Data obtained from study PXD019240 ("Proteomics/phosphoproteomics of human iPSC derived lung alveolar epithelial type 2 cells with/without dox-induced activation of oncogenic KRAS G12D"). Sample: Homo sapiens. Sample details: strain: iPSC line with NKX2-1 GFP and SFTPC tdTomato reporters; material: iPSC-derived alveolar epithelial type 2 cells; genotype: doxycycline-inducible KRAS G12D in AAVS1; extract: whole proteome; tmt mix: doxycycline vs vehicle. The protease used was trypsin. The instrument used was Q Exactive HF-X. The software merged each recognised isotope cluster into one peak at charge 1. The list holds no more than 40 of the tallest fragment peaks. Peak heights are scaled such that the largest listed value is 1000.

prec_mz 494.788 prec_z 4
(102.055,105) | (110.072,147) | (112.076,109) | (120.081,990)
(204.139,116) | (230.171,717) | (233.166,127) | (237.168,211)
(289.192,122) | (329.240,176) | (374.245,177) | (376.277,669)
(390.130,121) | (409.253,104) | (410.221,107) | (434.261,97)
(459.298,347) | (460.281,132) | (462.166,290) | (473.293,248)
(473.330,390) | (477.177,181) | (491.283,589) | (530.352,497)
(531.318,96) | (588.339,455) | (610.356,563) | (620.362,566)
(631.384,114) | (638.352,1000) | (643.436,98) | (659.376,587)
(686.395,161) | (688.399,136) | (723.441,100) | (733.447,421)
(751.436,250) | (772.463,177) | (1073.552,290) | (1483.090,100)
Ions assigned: y1 +K[TMT6plex] 376.277 | y2 +P 473.330 | y2^2 237.168 | y3 +G 530.352 | y4 +I 643.436 | b1 +[TMT6plex]-V 329.240 | b2 +M 460.281 | b3 +A 531.318 | b4 +G 588.339 | b5 +A 659.376 | b6 +L 772.463 | b9 +EGD 1073.552 | y11-17^2 686.395 | a5 631.384 | internal LFI 374.245 | immonium E 102.055 | immonium F 120.081 | intact tag 230.171
Proposed peptides:
1) [TMT6plex]-VMAGALEGDLFIGPK[TMT6plex] | toss-up, 50%
2) [TMT6plex]-VMAGALEGDIFIGPK[TMT6plex] | toss-up, 50%